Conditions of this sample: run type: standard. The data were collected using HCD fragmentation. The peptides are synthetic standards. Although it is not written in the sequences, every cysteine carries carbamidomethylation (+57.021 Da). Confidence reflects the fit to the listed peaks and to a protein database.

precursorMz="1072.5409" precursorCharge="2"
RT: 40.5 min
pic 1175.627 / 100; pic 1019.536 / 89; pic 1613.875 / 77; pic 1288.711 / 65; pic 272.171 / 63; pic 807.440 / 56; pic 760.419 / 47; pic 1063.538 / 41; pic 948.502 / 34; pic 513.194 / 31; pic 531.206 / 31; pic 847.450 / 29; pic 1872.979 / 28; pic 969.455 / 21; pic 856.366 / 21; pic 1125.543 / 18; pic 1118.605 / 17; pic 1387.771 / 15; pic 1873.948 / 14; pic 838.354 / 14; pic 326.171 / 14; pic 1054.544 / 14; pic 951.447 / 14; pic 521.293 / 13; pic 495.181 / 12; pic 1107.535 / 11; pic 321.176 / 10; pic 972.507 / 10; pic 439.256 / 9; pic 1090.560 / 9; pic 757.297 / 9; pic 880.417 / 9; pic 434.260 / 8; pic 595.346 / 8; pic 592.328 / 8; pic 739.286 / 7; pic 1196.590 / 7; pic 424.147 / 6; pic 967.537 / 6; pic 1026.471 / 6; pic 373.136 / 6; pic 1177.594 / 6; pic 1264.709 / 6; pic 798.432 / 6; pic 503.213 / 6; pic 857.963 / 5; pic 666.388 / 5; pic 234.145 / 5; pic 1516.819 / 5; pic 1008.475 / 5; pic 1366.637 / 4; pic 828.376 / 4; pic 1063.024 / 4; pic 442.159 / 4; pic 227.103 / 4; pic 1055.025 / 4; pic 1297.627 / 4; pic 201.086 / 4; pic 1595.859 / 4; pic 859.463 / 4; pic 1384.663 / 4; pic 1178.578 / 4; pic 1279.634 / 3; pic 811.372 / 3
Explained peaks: 234.145 y2, 321.176 y3, 434.260 y4, 521.293 y5, 592.328 y6, 760.419 y8, 847.450 y9, 948.502 y10, 1019.536 y11, 1118.605 y12, 1175.627 y13, 1288.711 y14, 1387.771 y15, 1516.819 y16, 1613.875 y17, 807.440 y17 2+, 857.963 y18 2+, 972.507 y21 2+, 201.086 b2, 373.136 b4, 531.206 b6, 757.297 b8, 856.366 b9, 969.455 b10, 1026.471 b11, 1125.543 b12, 1196.590 b13, 1297.627 b14, 1384.663 b15, 1595.859 y17-H2O, 798.432 y17-H2O 2+, 513.194 b6-H2O, 739.286 b8-H2O, 838.354 b9-H2O, 951.447 b10-H2O, 1107.535 b12-H2O, 1178.578 b13-H2O, 1366.637 b15-H2O, 828.376 a9, 1063.538 prec-H2O 2+, 227.103 PE internal, 326.171 PEV internal, 439.256 PEVL internal, 595.346 PEVLGV internal
Likeliest peptide: AEGDGTPEVLGVATSPAASLSSK
Confidence in the match: 0.99
Mods: none; Molecular formula: C90H150N24O36; Theoretical neutral mass: 2143.0645 Da; Cleavages seen: 18 of 22; Precursor neutral mass: 2143.067 Da; Residues whose order the peaks leave open: A1-E2, G3-D4, P16-A17, S22-K23